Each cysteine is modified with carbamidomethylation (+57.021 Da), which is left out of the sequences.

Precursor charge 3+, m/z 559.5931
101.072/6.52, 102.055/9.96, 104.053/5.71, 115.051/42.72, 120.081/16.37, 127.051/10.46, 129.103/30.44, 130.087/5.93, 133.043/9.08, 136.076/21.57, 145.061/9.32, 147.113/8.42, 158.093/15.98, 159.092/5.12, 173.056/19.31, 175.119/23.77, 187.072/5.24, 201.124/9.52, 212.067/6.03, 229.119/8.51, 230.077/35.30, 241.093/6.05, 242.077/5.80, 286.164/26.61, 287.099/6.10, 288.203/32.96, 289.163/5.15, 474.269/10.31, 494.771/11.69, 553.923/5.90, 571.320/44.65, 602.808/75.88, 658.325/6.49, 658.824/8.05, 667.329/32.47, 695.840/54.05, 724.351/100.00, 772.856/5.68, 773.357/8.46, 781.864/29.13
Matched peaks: 175.12 (y1); 288.20 (y2); 474.27 (y4); 571.32 (y5); 286.16 (y5^2+); 494.77 (y8^2+); 602.81 (y10^2+); 667.33 (y11^2+); 695.84 (y12^2+); 724.35 (y13^2+); 781.86 (y14^2+); 115.05 (b2); 230.08 (b3); 287.10 (b4); 158.09 (y1-NH3); 658.33 (y11-H2O^2+); 772.86 (y14-H2O^2+); 773.36 (y14-NH3^2+); 212.07 (b3-H2O); 553.92 (precursor-NH3^3+); 145.06 (GD-CO internal); 173.06 (GD internal); 187.07 (GE internal); 102.06 (immonium E); 120.08 (immonium F); 658.82 (y11-H2O^2+ iso1)
Best candidate: GGDGGESERFNPGELR
How sure: firm
Other candidates: none
Modifications: none; Theoretical neutral mass: 1675.7550 Da; Intensity explained: 82%; Organism: Homo sapiens; Stretches of unproven order: S7-E8, R9-N11, G13-E14

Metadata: Organism: Homo sapiens. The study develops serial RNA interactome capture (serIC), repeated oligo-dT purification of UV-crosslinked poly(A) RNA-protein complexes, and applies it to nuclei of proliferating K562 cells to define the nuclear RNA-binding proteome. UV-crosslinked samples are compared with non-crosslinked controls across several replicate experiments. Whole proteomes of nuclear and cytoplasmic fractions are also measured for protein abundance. Conditions of this sample: strain: K562; material: cytoplasmic fraction; extract: total protein; method: nanoLC-MS/MS Q Exactive Plus, data-dependent. Proteolysis was carried out with trypsin. Fragmented using HCD.